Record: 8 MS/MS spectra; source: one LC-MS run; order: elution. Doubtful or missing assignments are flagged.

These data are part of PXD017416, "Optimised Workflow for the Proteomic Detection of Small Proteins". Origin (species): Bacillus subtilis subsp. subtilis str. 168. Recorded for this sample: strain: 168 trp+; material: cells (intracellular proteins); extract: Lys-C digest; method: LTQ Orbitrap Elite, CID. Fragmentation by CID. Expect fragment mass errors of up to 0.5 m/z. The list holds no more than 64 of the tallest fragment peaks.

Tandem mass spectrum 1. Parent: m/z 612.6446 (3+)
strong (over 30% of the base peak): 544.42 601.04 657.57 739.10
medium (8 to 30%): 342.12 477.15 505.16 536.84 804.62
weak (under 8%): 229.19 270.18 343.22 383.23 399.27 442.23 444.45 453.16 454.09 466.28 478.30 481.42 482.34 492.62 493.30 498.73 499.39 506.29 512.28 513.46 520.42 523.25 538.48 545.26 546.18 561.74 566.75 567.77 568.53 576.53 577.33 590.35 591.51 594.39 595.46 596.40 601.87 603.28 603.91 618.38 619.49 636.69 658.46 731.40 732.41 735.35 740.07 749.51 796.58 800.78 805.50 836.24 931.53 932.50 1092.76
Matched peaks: [(657.57, "y(11)^2"), (601.04, "y(10)^2"), (739.10, "y(12)^2"), (544.42, "y(9)^2"), (804.62, "y(13)^2"), (505.16, "b(4)-H2O"), (536.84, "y(13)^3"), (342.12, "b(3)-H2O"), (731.40, "b(6)-H2O"), (931.53, "y(8)"), (506.29, "b(4)-H2O M+1"), (618.38, "b(5)-H2O"), (466.28, "y(8)^2"), (732.41, "b(6)-H2O M+1"), (932.50, "y(8) M+1"), (619.49, "b(5)-H2O M+1")]
Candidate: EVMYIIRPNIDEESK (99%)
Mods: none; Calculated mass: 1834.9135 Da; Mass error: -0.8 ppm; Intensity explained: 76%; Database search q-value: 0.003; Protein match: Small ribosomal subunit protein bS6 (rpsF, P21468); Precursor neutral mass: 1834.912 Da

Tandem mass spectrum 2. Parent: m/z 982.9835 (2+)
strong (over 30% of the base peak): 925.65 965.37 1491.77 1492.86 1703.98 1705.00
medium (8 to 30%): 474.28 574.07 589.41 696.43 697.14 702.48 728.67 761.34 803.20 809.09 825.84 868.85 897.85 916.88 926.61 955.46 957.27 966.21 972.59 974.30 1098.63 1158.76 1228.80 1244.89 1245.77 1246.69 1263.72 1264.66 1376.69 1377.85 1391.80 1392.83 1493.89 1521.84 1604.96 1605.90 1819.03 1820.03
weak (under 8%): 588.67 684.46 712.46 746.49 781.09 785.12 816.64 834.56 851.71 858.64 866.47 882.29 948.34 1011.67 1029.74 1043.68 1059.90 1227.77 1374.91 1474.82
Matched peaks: [(925.65, "y(16)^2"), (1491.77, "b(13)"), (1703.98, "b(15)"), (1492.86, "b(13) M+1"), (1705.00, "b(15) M+1"), (1819.03, "b(16)"), (1605.90, "b(14) M+1"), (1604.96, "b(14)"), (1820.03, "b(16) M+1"), (1263.72, "b(11)"), (974.30, "p-H2O^2"), (1264.66, "b(11) M+1"), (702.48, "b(6)-H2O or y(6)"), (1392.83, "y(12)"), (1228.80, "y(11)-NH3"), (697.14, "y(12)^2"), (1376.69, "b(12)"), (589.41, "y(5)"), (803.20, "b(14)^2"), (972.59, "y(8)"), (1521.84, "y(13)"), (825.84, "y(14)^2"), (1158.76, "y(10)"), (882.29, "y(15)^2"), (1227.77, "y(11)-H2O"), (858.64, "y(7)"), (1374.91, "y(12)-H2O"), (746.49, "b(13)^2"), (1474.82, "b(13)-NH3"), (1043.68, "y(9)"), (816.64, "y(14)-H2O^2"), (684.46, "y(6)-H2O")]
Candidate: DSLQEFSN[Deamidated]ANRLDLVDK (70%); DSLQ[Deamidated]EFSNANRLDLVDK (20%)
Positional isomers that this scan does not fully resolve.
Protein match: Uncharacterized protein YqeY (yqeY, P54464); Precursor neutral mass: 1963.952 Da

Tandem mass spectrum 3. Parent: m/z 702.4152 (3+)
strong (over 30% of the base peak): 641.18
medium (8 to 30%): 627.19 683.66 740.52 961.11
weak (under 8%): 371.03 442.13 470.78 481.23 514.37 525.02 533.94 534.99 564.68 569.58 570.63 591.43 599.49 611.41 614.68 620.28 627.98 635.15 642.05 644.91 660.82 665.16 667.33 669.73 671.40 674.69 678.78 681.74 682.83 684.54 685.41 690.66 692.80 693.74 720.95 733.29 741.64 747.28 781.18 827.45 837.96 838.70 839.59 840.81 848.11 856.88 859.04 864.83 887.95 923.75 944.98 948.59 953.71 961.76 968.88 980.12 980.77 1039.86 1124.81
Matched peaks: [(641.18, "y(18)^3"), (683.66, "b(13)^2"), (627.19, "b(12)^2"), (740.52, "y(7)"), (961.11, "y(18)^2"), (848.11, "y(16)^2"), (980.12, "b(19)^2"), (838.70, "b(16)^2"), (533.94, "b(10)^2"), (741.64, "y(7) M+1"), (569.58, "b(11)^2")]
Candidate: LAPETTIRLAADIPNVVAIK (99%)
Mods: none; Calculated mass: 2104.2256 Da; Mass error: -0.9 ppm; Intensity explained: 60%; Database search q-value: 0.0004; Protein match: 4-hydroxy-tetrahydrodipicolinate synthase (dapA, Q04796); Precursor neutral mass: 2104.224 Da

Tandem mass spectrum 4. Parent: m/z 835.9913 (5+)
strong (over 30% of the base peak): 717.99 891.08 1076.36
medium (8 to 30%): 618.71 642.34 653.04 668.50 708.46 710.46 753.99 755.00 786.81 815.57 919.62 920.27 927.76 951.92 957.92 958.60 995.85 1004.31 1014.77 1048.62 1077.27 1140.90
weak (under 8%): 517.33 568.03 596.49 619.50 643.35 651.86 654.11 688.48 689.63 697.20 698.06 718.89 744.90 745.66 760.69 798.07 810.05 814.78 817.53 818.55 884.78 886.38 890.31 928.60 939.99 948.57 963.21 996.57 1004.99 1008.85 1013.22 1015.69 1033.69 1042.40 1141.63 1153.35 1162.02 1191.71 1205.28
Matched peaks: [(1076.36, "y(19)^2"), (717.99, "y(19)^3"), (753.99, "b(14)^2"), (1014.77, "y(27)^3"), (927.76, "y(16)^2"), (919.62, "y(24)^3"), (957.92, "y(25)^3"), (642.34, "b(6)"), (653.04, "b(12)^2"), (995.85, "y(26)^3"), (1140.90, "y(20)^2"), (1004.31, "b(18)-H2O^2 or b(18)-NH3^2"), (710.46, "b(13)^2"), (708.46, "y(12)^2"), (643.35, "b(6) M+1"), (886.38, "b(8)"), (1205.28, "y(21)^2"), (1033.69, "b(9)"), (1191.71, "b(11)")]
Candidate: ARN[Deamidated]GEIPFFTGIDSPYEEPEAPELVLDSGQHDREAC[Carbamidomethyl]K picked at isotope +1 (75%); ARN[Deamidated]GEIPFFTGIDSPYEEPEAPELVLDSGQ[Deamidated]HDREAC[Carbamidomethyl]K (10%); something else (15%)
The extra dalton could be deamidation or an isotope peak.
Protein match: Probable adenylyl-sulfate kinase (cysC, O34577); Precursor neutral mass: 4174.920 Da (M+1 peak)

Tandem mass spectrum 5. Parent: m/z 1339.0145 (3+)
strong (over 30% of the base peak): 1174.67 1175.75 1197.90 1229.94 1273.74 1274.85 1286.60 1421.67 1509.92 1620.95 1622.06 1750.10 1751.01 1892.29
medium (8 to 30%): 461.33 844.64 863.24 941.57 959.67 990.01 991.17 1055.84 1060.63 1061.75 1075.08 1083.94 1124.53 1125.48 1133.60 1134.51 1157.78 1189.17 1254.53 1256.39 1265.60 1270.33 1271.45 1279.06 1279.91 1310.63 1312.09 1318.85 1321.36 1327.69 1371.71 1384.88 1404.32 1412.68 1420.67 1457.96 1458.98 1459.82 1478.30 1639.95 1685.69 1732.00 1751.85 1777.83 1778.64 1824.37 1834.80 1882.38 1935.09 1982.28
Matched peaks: [(1174.67, "y(11)"), (1175.75, "y(11) M+1"), (1273.74, "y(12)"), (1750.10, "y(16)"), (1274.85, "y(12) M+1"), (1622.06, "b(32)^2"), (1509.92, "b(16)"), (1421.67, "b(28)^2"), (1751.01, "y(16) M+1"), (1620.95, "y(15)"), (1824.37, "y(35)^2"), (1457.96, "y(14)"), (1777.83, "b(35)^2"), (1133.60, "b(23)^2"), (1478.30, "b(29)^2"), (1060.63, "y(10)"), (1061.75, "y(10) M+1"), (1083.94, "b(22)^2"), (1189.17, "y(22)^2 or b(24)-H2O^2"), (1371.71, "b(27)^2"), (959.67, "y(9)"), (1310.63, "y(24)^2"), (461.33, "y(4)"), (1075.08, "b(22)-H2O^2"), (1055.84, "b(21)^2"), (1458.98, "y(14) M+1"), (1265.60, "b(14)"), (844.64, "y(8)"), (1732.00, "y(16)-H2O"), (941.57, "b(19)^2 or y(9)-H2O"), (1834.80, "b(36)^2"), (1935.09, "b(38)^2")]
Candidate: VIGVGGGGNNAVNRMIENEVQ[Deamidated]GVEYIAVNTDAQALNLSK (50%); VIGVGGGGNNAVNRMIEN[Deamidated]EVQGVEYIAVNTDAQALNLSK (15%); VIGVGGGGN[Deamidated]NAVNRMIENEVQGVEYIAVNTDAQALNLSK (10%); VIGVGGGGNN[Deamidated]AVNRMIENEVQGVEYIAVNTDAQALNLSK (10%); something else (15%)
Positional isomers that this scan does not fully resolve.
Protein match: Cell division protein FtsZ (ftsZ, P17865); Precursor neutral mass: 4014.022 Da

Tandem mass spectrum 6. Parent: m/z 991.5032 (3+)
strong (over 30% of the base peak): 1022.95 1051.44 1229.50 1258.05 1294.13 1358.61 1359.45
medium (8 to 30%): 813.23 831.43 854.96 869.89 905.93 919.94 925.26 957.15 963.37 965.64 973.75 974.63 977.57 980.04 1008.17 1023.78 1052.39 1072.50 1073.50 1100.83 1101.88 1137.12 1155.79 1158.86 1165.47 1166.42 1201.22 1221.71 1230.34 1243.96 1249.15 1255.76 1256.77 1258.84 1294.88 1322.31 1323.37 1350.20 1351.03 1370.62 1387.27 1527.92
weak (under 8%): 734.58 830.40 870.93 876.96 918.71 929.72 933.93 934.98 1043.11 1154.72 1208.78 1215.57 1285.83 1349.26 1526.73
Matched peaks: [(1229.50, "y(22)^2"), (1022.95, "y(19)^2"), (1258.05, "b(23)^2 or y(23)^2"), (1072.50, "y(20)^2"), (1165.47, "y(21)^2"), (1322.31, "y(24)^2"), (813.23, "b(7)-NH3"), (1201.22, "b(22)^2"), (905.93, "y(17)^2"), (830.40, "b(7)")]
Candidate: SLEEGQE[Carbamidomethyl]VSFEIVEGNRGPQASNVVKL (15%); SLEE[Carbamidomethyl]GQEVSFEIVEGNRGPQASNVVKL (10%); SLE[Carbamidomethyl]EGQEVSFEIVEGNRGPQASNVVKL (5%); something else (70%)
Positional isomers that this scan does not fully resolve.
Precursor neutral mass: 2971.488 Da

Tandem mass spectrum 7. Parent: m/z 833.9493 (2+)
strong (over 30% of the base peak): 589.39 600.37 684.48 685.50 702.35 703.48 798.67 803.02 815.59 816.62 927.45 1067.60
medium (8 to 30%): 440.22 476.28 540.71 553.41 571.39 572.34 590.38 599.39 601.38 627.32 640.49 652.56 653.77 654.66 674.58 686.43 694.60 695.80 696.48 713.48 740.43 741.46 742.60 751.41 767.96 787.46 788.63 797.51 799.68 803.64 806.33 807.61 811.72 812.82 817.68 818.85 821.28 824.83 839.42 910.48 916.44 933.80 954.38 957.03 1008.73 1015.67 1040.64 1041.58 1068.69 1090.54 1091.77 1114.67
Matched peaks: [(600.37, "y(5)"), (1067.60, "b(10)"), (927.45, "y(8)"), (740.43, "b(7)"), (839.42, "b(8)"), (1040.64, "y(9)"), (627.32, "b(6)"), (599.39, "a(6)"), (601.38, "y(5) M+1"), (713.48, "y(6)"), (1068.69, "b(10) M+1"), (910.48, "y(8)-NH3"), (741.46, "b(7) M+1"), (1041.58, "y(9) M+1")]
Candidate: ELADVVLVDIPQLEN (70%); something else (30%)
Precursor neutral mass: 1665.884 Da

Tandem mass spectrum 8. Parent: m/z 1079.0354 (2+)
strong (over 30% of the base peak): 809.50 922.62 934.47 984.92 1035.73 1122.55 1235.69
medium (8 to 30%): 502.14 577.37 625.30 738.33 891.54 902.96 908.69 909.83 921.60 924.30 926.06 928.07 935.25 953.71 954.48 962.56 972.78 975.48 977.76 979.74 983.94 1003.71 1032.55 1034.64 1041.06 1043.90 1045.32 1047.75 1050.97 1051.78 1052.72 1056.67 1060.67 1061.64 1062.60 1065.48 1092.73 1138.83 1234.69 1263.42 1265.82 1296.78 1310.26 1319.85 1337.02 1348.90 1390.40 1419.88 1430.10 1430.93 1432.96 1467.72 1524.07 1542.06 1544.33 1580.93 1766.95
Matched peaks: [(1122.55, "y(10)"), (922.62, "b(8)"), (1235.69, "y(11)"), (1035.73, "b(9)"), (809.50, "b(7)"), (934.47, "y(8)"), (1065.48, "y(9)"), (1419.88, "y(13)"), (1580.93, "b(14)"), (1092.73, "b(10)"), (625.30, "b(5)"), (577.37, "y(5)"), (1467.72, "b(13)"), (1766.95, "b(16)")]
Candidate: [Delta:H(2)C(2)]-ELQDIIAILGMDELGEEDK (90%)
Mods: an acetaldehyde adduct on the N-terminus; Calculated mass: 2156.0559 Da; Mass error: +0.2 ppm; Intensity explained: 38%; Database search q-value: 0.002; Protein match: ATP synthase subunit beta (atpD, P37809); Precursor neutral mass: 2156.056 Da